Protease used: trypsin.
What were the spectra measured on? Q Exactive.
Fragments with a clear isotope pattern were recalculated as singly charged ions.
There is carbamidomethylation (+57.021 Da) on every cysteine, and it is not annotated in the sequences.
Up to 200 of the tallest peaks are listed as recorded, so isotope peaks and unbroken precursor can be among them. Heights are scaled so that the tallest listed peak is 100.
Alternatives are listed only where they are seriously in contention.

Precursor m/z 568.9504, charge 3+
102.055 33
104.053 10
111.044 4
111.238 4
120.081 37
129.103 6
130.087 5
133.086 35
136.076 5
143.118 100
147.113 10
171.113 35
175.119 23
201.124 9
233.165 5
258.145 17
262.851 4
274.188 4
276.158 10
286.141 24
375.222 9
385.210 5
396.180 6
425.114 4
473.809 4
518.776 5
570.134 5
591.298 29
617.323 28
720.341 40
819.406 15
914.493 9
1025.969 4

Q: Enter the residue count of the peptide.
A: It has 16 residues.

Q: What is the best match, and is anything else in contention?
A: GIDGIVMEAVESEVEK
Certainty: confident, 99%

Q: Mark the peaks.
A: 147.113 = y1, 276.158 = y2, 375.222 = y3, 591.298 = y5, 720.341 = y6, 819.406 = y7, 171.113 = b2, 286.141 = b3, 129.103 = y1-H2O, 130.087 = y1-NH3, 143.118 = a2, 258.145 = a3, 385.210 = internal-DGIV, 102.055 = E immonium, 104.053 = M immonium

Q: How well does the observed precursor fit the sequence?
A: Calculation gives m/z 568.9502, hence an error of +0.4 ppm.

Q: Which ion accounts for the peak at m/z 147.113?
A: The ion at m/z 147.113 is y1, corresponding to the last residue (K), charge 1+.

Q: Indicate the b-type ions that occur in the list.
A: b2 and b3.